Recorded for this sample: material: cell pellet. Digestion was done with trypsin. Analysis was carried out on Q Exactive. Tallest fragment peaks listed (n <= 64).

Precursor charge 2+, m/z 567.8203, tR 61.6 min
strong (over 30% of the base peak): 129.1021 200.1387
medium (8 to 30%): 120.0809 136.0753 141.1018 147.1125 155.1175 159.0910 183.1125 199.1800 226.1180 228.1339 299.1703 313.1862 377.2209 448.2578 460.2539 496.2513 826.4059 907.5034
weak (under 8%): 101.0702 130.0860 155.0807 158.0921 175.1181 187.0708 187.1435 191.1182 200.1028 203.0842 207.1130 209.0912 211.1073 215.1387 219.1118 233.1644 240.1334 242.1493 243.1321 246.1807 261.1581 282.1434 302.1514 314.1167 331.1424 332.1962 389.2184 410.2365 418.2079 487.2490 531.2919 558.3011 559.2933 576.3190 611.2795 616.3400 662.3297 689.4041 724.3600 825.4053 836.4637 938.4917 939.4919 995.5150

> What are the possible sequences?
NIAFIQAMVK [99%]

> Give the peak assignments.
* 200.1387 = a2+
* 129.1021 = y1-H2O+
* 228.1339 = b2+
* 120.0809 = Imm-F
* 907.5034 = y8+
* 448.2578 = y4+
* 147.1125 = y1+
* 299.1703 = b3+
* 460.2539 = internal-AFIQ
* 313.1862 = internal-IQA
* 377.2209 = y3+
* 242.1493 = internal-IQ
* 836.4637 = y7+
* 219.1118 = internal-AF
* 576.3190 = y5+
* 200.1028 = internal-QA
* 389.2184 = internal-FIQ
* 331.1424 = internal-QAM
* 246.1807 = y2+
* 101.0702 = Imm-Q
* 559.2933 = y5-NH3+
* 689.4041 = y6+
* 130.0860 = y1-NH3+
* 191.1182 = internal-AF-CO
* 332.1962 = internal-IAF
* 211.1073 = b2-NH3+
* 233.1644 = internal-FI-CO
* 203.0842 = internal-AM
* 302.1514 = internal-AMV
* 261.1581 = internal-FI
* 282.1434 = b3-NH3+

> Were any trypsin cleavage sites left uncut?
Zero missed sites.

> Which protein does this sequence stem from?
Lipoprotein (HMPREF9195_00249, A0AA87NRG9, Treponema medium), residues 575 to 584.